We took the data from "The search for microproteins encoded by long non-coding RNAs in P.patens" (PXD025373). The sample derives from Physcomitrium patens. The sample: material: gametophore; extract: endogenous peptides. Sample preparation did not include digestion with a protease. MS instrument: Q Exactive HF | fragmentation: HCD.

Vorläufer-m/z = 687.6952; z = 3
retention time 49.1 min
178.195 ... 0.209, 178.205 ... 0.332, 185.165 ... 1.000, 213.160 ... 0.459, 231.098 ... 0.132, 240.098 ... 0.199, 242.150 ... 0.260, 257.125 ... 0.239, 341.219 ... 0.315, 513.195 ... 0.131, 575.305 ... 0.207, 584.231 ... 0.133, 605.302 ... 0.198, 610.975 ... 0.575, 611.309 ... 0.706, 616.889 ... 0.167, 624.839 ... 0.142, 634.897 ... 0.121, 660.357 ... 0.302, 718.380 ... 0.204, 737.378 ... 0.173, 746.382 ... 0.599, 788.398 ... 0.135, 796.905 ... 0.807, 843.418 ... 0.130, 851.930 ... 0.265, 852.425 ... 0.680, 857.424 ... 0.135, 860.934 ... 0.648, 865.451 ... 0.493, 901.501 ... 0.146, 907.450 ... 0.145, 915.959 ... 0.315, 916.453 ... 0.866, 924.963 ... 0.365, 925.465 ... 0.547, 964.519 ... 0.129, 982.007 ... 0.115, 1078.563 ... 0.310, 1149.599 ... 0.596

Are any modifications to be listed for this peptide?
Nope.

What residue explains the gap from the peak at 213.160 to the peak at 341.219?
Observed 128.059, residue mass 128.059, matched to glutamine (Q).

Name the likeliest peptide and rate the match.
VLQQTGDAVANVFNRAKET - 99%

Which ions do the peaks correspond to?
{"718.380": "y6", "865.451": "y7", "964.519": "y8", "1078.563": "y9", "1149.599": "y10", "575.305": "y10(2+)", "624.839": "y11(2+)", "660.357": "y12(2+)", "746.382": "y14(2+)", "796.905": "y15(2+)", "860.934": "y16(2+)", "924.963": "y17(2+)", "213.160": "b2", "341.219": "b3", "231.098": "y2-18", "737.378": "y14-18(2+)", "788.398": "y15-17(2+)", "851.930": "y16-18(2+)", "852.425": "y16-17(2+)", "915.959": "y17-18(2+)", "916.453": "y17-17(2+)", "185.165": "a2", "242.150": "int. LQ", "257.125": "int. QQ", "925.465": "y17(2+) iso1"}

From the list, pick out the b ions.
b2 and b3.